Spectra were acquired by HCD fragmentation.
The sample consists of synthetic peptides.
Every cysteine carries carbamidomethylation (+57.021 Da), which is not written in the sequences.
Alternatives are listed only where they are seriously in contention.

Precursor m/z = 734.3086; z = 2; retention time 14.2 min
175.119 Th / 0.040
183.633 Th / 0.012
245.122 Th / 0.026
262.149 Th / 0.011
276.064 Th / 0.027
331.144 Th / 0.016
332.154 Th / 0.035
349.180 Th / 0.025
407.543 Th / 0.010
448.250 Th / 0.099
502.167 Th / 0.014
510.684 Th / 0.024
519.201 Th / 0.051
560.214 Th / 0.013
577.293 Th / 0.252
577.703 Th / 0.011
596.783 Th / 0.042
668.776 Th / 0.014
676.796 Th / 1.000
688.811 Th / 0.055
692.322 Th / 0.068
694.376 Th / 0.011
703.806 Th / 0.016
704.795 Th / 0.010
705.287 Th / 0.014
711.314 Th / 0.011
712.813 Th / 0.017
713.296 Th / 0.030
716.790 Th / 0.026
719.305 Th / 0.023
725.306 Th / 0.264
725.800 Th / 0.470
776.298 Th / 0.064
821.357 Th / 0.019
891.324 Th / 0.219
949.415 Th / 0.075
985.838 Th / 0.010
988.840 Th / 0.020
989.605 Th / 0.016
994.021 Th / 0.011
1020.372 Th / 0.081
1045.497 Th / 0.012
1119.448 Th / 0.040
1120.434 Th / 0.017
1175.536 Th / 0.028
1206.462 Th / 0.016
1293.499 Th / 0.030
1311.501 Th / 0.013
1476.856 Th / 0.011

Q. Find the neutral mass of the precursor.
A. Neutral mass = 2 × (m/z − 1.00728) = 1466.603 Da.

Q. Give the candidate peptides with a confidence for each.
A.
* DCSRGAEDEVSSR	99%

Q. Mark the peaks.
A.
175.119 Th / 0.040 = y1
183.633 Th / 0.012 = unknown
245.122 Th / 0.026 = y2-NH3
262.149 Th / 0.011 = y2
276.064 Th / 0.027 = b2
331.144 Th / 0.016 = unknown
332.154 Th / 0.035 = y3-NH3
349.180 Th / 0.025 = y3
407.543 Th / 0.010 = unknown
448.250 Th / 0.099 = y4
502.167 Th / 0.014 = b4-NH3
510.684 Th / 0.024 = b9^2
519.201 Th / 0.051 = b4
560.214 Th / 0.013 = b10^2
577.293 Th / 0.252 = y5
577.703 Th / 0.011 = unknown
596.783 Th / 0.042 = y11^2
668.776 Th / 0.014 = unknown
676.796 Th / 1.000 = y12^2
688.811 Th / 0.055 = unknown
692.322 Th / 0.068 = y6
694.376 Th / 0.011 = unknown
703.806 Th / 0.016 = unknown
704.795 Th / 0.010 = unknown
705.287 Th / 0.014 = unknown
711.314 Th / 0.011 = unknown
712.813 Th / 0.017 = unknown
713.296 Th / 0.030 = unknown
716.790 Th / 0.026 = unknown
719.305 Th / 0.023 = unknown
725.306 Th / 0.264 = precursor-H2O^2
725.800 Th / 0.470 = precursor-NH3^2
776.298 Th / 0.064 = b7
821.357 Th / 0.019 = y7
891.324 Th / 0.219 = b8
949.415 Th / 0.075 = y9
985.838 Th / 0.010 = unknown
988.840 Th / 0.020 = unknown
989.605 Th / 0.016 = unknown
994.021 Th / 0.011 = unknown
1020.372 Th / 0.081 = b9
1045.497 Th / 0.012 = unknown
1119.448 Th / 0.040 = b10
1120.434 Th / 0.017 = unknown
1175.536 Th / 0.028 = y11-NH3
1206.462 Th / 0.016 = b11
1293.499 Th / 0.030 = b12
1311.501 Th / 0.013 = unknown
1476.856 Th / 0.011 = unknown

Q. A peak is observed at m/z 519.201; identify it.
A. m/z 519.201 represents b4, namely the first 4 residues (DCSR), charge 1+.

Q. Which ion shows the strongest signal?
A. m/z: 676.796 | Ion: y12^2 | Description: the last 12 residues (CSRGAEDEVSSR), charge 2+

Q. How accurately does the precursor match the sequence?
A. Since the calculated m/z is 734.3101, the error works out to -2.0 ppm.

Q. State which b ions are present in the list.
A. b2, b4, b7, b8, b9, b10, b11 and b12.